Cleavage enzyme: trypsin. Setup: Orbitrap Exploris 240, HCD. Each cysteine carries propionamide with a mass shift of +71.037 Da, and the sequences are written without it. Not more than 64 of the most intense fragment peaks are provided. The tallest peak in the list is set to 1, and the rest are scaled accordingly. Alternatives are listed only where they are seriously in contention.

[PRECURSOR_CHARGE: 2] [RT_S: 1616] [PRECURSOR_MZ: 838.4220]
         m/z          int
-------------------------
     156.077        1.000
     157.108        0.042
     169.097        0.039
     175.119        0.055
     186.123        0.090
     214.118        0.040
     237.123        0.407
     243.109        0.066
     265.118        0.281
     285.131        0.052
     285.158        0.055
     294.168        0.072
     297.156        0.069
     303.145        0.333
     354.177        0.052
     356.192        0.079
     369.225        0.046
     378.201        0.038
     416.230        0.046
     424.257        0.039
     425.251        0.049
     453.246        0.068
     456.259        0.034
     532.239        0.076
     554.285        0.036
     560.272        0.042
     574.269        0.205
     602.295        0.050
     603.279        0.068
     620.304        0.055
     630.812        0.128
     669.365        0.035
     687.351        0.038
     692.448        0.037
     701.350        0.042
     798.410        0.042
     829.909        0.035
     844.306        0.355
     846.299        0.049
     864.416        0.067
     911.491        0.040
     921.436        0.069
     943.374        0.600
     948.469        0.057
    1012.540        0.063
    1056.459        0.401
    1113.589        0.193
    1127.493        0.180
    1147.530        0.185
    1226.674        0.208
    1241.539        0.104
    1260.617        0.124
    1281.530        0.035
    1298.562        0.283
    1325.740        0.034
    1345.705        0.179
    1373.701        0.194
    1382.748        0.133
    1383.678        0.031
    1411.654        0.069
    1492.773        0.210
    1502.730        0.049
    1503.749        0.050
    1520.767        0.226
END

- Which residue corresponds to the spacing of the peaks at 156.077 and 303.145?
  It works out to 147.068, which fits phenylalanine (F) (residue mass 147.068).

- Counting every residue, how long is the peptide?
  Residue count: 13.

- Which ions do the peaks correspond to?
  156.077 (y1 +H); 303.145 (y2 +F); 416.230 (y3 +L); 294.168 (b2 +RH); 554.285 (b4 +PY); 701.350 (b5 +F); 864.416 (b6 +Y); 921.436 (b7 +G); 1147.530 (b9 +PE); 574.269 (b9++); 1260.617 (b10 +L); 630.812 (b10++); 1373.701 (b11 +L); 687.351 (b11++); 1520.767 (b12 +F); 1503.749 (b12-NH3); 1345.705 (a11); 1492.773 (a12); 829.909 (precursor-NH3++)

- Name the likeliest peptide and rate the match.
  RHPYFYGPELLFH
How sure: 99%

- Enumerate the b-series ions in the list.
  b2, b4, b5, b6, b7, b9, b10, b11 and b12.